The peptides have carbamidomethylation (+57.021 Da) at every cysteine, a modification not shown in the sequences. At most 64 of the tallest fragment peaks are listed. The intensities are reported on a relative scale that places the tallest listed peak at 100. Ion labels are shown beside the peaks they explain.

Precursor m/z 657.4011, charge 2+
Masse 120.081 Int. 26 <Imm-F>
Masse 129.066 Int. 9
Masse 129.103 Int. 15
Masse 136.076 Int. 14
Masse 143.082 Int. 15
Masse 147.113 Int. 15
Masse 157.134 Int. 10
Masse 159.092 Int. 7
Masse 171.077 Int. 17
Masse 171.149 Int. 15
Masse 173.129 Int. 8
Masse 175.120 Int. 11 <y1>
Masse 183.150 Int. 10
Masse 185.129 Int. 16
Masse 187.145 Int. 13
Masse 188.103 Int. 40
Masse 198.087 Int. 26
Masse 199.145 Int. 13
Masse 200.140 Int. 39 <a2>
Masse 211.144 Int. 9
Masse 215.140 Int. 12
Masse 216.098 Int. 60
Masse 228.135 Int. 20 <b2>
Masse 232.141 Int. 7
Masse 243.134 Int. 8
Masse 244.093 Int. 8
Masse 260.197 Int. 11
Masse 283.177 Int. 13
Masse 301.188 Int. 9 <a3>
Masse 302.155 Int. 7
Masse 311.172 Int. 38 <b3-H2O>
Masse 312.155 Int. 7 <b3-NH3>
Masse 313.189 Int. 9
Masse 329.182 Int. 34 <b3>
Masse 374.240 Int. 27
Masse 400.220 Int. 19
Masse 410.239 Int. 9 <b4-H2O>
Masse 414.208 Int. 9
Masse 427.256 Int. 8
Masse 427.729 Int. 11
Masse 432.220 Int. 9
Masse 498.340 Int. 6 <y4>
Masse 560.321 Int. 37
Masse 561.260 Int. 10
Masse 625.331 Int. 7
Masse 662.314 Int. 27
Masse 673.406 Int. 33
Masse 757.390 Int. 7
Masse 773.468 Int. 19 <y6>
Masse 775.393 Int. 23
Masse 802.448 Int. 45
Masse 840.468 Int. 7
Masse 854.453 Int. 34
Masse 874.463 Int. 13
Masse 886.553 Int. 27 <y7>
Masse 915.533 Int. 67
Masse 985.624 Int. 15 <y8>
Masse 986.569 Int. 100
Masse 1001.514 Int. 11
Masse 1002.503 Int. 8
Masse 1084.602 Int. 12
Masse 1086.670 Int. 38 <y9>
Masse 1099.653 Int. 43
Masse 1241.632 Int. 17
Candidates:
* NITVIFQPLLR (99%)
Formula: C62H104N16O15
Calculated mass: 1312.7867 Da
Cleavages seen: 6 of 10
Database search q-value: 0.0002

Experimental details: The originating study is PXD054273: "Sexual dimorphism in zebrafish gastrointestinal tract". Taxonomy: Danio rerio. The digest was prepared with trypsin. Spectra were recorded on Q Exactive HF using HCD fragmentation.